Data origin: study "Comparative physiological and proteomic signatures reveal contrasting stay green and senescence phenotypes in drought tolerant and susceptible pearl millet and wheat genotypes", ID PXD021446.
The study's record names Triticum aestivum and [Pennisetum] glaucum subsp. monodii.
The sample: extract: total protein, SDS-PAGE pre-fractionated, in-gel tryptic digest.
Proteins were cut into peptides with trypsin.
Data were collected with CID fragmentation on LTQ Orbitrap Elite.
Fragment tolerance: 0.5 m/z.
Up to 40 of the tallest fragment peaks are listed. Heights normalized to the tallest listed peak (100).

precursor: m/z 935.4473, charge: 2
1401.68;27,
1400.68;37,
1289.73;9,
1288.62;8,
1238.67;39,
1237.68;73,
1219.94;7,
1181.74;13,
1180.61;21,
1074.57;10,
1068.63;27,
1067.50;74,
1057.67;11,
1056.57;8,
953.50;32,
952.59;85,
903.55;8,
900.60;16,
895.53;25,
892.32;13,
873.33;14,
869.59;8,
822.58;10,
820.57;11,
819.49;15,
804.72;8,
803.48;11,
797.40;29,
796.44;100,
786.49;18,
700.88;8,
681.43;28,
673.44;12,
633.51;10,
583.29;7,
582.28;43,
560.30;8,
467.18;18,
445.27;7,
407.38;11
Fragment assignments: 467.18 -> y3, 582.28 -> y4, 583.29 -> y4 13C, 633.51 -> b5, 673.44 -> b6-NH3, 681.43 -> y5, 700.88 -> y12^2, 786.49 -> b7-NH3, 796.44 -> y6, 797.40 -> y6 13C, 803.48 -> b7, 822.58 -> y14^2, 895.53 -> y7, 900.60 -> b8-H2O, 952.59 -> y8, 953.50 -> y8 13C, 1056.57 -> b10-H2O, 1057.67 -> b10-NH3, 1067.50 -> y9, 1068.63 -> y9 13C, 1074.57 -> b10, 1180.61 -> y10, 1181.74 -> y10 13C, 1237.68 -> y11, 1238.67 -> y11 13C, 1288.62 -> b12, 1400.68 -> y12, 1401.68 -> y12 13C
Ranking:
#1 LINEYGLDGVDVDYER (confidence 0.99)
Modified residues: none
Molecular formula: C82H124N20O30
Error: +0.4 ppm
Backbone bonds with an ion: 11 of 15
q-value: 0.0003
Residues the ladder does not order: N3-E4, Y14-R16